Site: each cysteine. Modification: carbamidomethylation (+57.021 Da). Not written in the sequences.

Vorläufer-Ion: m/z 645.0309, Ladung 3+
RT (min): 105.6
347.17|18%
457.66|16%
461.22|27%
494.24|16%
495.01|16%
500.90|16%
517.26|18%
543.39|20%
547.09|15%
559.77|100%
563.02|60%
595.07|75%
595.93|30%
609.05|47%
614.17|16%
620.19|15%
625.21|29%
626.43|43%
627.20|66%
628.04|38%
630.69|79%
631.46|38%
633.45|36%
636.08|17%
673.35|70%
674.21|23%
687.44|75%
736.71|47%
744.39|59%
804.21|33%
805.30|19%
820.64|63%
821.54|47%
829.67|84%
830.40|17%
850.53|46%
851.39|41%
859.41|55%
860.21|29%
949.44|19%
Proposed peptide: FQPVYVVDVAAAIVNSLK
Certainty: 0.90
Calculated monoisotopic mass: 1932.0720 Da | Matched intensity: 42% | Cleavages seen: 7 of 17 | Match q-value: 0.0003 | Residues the ladder does not order: F1-Q2, P3-A10, S16-K18
Peaks accounted for:
347.17|18% y3
457.66|16% ?
461.22|27% y4
494.24|16% ?
495.01|16% ?
500.90|16% ?
517.26|18% ?
543.39|20% ?
547.09|15% ?
559.77|100% b10^2
563.02|60% ?
595.07|75% b11^2
595.93|30% ?
609.05|47% ?
614.17|16% ?
620.19|15% ?
625.21|29% ?
626.43|43% ?
627.20|66% ?
628.04|38% ?
630.69|79% b12^2
631.46|38% ?
633.45|36% ?
636.08|17% ?
673.35|70% y6
674.21|23% y6+i
687.44|75% b13^2
736.71|47% b14^2
744.39|59% y7
804.21|33% ?
805.30|19% ?
820.64|63% ?
821.54|47% ?
829.67|84% y16^2
830.40|17% ?
850.53|46% ?
851.39|41% ?
859.41|55% ?
860.21|29% ?
949.44|19% ?

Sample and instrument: Proteins were digested with trypsin. Method used for fragmentation: CID. Fragment tolerance: 0.5 m/z.